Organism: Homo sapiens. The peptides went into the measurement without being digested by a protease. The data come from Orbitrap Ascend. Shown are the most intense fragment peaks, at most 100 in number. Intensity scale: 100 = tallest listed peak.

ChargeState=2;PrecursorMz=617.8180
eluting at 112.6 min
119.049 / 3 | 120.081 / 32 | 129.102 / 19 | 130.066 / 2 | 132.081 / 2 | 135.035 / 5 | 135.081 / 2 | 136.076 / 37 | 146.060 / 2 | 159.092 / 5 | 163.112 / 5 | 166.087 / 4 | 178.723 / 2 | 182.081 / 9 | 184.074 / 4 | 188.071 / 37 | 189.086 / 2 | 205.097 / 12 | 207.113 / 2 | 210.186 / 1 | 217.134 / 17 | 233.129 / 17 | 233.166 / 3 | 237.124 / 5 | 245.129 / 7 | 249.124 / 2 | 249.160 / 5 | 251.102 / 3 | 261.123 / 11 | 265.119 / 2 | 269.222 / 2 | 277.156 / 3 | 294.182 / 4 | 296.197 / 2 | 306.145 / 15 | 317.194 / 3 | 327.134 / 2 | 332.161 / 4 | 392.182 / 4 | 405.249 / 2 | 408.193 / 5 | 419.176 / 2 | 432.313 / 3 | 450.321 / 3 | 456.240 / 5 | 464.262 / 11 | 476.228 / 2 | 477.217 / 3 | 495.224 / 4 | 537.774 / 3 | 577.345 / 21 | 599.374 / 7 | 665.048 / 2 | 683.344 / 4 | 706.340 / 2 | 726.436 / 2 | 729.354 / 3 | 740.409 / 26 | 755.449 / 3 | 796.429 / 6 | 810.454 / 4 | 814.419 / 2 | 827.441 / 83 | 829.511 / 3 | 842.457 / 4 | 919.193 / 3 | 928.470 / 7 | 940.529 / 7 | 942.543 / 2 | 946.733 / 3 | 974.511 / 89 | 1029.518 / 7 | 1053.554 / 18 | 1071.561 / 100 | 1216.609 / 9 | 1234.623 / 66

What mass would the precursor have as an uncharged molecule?
The value is 1233.621 Da, the product of (m/z − 1.00728) and 2.

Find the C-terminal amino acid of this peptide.
It is alanine (A).

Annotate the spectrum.
317.194: y3 +RAA | 464.262: y4 +F | 577.345: y5 +L | 740.409: y6 +Y | 827.441: y7 +S | 974.511: y8 +F | 1071.561: y9 +P | 261.123: b2 +YP | 408.193: b3 +F | 495.224: b4 +S | 537.774: b8++ | 1053.554: y9-H2O | 477.217: b4-H2O | 233.129: a2 | 1234.623: precursor | 217.134: internal PF-CO | 245.129: internal PF | 249.160: internal YL-CO | 251.102: internal SY | 277.156: internal YL | 332.161: internal PFS | 120.081: immonium F | 136.076: immonium Y

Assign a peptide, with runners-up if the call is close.
YPFSYLFRAA
Est. probability: 99%
Other candidates: none